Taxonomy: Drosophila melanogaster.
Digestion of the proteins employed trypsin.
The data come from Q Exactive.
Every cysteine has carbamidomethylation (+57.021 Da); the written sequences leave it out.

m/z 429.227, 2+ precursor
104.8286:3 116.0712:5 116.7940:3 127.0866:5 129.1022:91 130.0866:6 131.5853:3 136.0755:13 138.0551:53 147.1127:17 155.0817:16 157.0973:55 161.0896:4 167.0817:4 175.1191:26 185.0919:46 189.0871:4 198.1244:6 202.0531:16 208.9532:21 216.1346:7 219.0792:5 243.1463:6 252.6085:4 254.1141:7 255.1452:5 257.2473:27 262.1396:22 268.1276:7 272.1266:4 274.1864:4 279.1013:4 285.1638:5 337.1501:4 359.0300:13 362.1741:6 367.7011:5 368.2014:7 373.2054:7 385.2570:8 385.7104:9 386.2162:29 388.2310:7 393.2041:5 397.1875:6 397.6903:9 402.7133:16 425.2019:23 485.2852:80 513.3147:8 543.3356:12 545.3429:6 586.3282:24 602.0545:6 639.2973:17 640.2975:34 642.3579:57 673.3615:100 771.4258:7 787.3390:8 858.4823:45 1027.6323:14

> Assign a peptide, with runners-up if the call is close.
SPSTPNVR, 99%

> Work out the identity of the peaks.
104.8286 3 none
116.0712 5 none
116.7940 3 none
127.0866 5 none
129.1022 91 none
130.0866 6 none
131.5853 3 none
136.0755 13 none
138.0551 53 none
147.1127 17 none
155.0817 16 none
157.0973 55 a2
161.0896 4 none
167.0817 4 b2-H2O
175.1191 26 y1
185.0919 46 b2
189.0871 4 none
198.1244 6 none
202.0531 16 none
208.9532 21 none
216.1346 7 none
219.0792 5 none
243.1463 6 y4(2+)
252.6085 4 none
254.1141 7 b3-H2O
255.1452 5 none
257.2473 27 none
262.1396 22 none
268.1276 7 none
272.1266 4 b3
274.1864 4 y2
279.1013 4 none
285.1638 5 none
337.1501 4 none
359.0300 13 none
362.1741 6 none
367.7011 5 none
368.2014 7 none
373.2054 7 none
385.2570 8 none
385.7104 9 y7(2+)
386.2162 29 none
388.2310 7 y3
393.2041 5 none
397.1875 6 none
397.6903 9 none
402.7133 16 none
425.2019 23 none
485.2852 80 y4
513.3147 8 none
543.3356 12 none
545.3429 6 none
586.3282 24 y5
602.0545 6 none
639.2973 17 none
640.2975 34 none
642.3579 57 none
673.3615 100 y6
771.4258 7 none
787.3390 8 none
858.4823 45 none
1027.6323 14 none

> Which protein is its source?
LP17462p (CG2750, A8E763), residues 1869 to 1876 (shared; other genes: 1).

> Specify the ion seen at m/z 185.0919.
For m/z 185.0919, the assignment is b2: the first 2 residues (SP), charge 1+.